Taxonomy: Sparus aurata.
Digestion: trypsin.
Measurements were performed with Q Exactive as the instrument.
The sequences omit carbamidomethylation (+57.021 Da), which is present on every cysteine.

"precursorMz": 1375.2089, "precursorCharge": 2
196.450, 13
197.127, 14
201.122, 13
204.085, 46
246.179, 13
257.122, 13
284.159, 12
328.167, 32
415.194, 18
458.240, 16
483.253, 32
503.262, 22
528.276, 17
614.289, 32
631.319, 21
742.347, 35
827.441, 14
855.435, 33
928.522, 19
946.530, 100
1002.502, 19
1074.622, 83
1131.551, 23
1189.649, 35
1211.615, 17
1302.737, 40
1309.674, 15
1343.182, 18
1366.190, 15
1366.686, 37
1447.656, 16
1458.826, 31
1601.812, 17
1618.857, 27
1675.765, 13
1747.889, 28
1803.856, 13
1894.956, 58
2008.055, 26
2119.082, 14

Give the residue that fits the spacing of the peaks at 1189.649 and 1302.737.
The distance between the peaks is 113.088, which fits the residue mass of leucine or isoleucine (L/I), 113.084.

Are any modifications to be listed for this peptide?
No, there is none to report.

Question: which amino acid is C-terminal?
Lysine, K.

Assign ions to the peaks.
197.13: int. PV | 246.18: y2 | 257.12: int. QQ | 284.16: int. PVS | 328.17: b3 | 415.19: b4 | 483.25: int. PVSAQ | 614.29: b6 | 742.35: b7 | 827.44: a8 | 855.44: b8 | 928.52: y8-H2O | 946.53: y8 | 1002.50: b9 | 1074.62: y9 | 1131.55: b10 | 1189.65: y10 | 1211.62: y21 2+ | 1302.74: y11 | 1309.67: y23 2+ | 1366.19: precursor-H2O 2+ | 1366.69: precursor-NH3 2+ | 1447.66: b13 | 1458.83: y13 | 1601.81: y14-NH3 | 1618.86: y14 | 1675.77: b15 | 1747.89: y15 | 1803.86: b16 | 1894.96: y16 | 2008.06: y17 | 2119.08: y18-NH3

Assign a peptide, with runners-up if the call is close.
MPVSAQQLFECGVLDKPTFNQLVK (confident)

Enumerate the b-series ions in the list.
b3, b4, b6, b7, b8, b9, b10, b13, b15 and b16.